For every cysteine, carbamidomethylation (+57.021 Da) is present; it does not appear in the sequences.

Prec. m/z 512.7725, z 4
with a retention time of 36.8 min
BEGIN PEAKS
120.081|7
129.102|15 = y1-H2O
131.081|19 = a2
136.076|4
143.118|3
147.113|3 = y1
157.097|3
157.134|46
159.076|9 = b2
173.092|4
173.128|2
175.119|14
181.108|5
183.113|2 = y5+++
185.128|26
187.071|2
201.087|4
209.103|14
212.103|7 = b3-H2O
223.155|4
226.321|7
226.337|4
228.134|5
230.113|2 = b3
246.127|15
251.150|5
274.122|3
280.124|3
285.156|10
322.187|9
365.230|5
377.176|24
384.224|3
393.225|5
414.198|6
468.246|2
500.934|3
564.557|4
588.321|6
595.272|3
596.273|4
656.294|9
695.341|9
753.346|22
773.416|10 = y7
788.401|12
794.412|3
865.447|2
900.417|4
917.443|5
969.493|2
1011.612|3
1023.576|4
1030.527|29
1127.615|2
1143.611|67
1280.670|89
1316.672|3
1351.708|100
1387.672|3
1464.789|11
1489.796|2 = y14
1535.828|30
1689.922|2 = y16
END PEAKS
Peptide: SAAETVTKGGIM[+15.9949]LPEKSQGK (prob. 0.90)
PTMs: oxidation on M12
Theoretical neutral mass: 2047.0620 Da
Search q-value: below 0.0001
Species: Rattus norvegicus
Neutral mass: 2047.061 Da
Looks chimeric with: ALAHLLEAERQER (3+, m/z 512.61): y1 175.119 | b2 185.128 | b4 393.225 | y4 588.321 | y6 788.401 | y7 917.443 | y8 1030.527 | y9 1143.611 | y10 1280.670 | y11 1351.708 | y12 1464.789

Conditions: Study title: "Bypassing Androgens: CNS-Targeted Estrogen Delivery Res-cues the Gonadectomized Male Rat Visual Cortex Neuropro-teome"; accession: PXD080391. This sample is of Rattus norvegicus origin. Sample conditions: strain: Brown Norway; material: visual cortex. The digesting enzyme was trypsin. The instrument in this experiment was Orbitrap Exploris 480.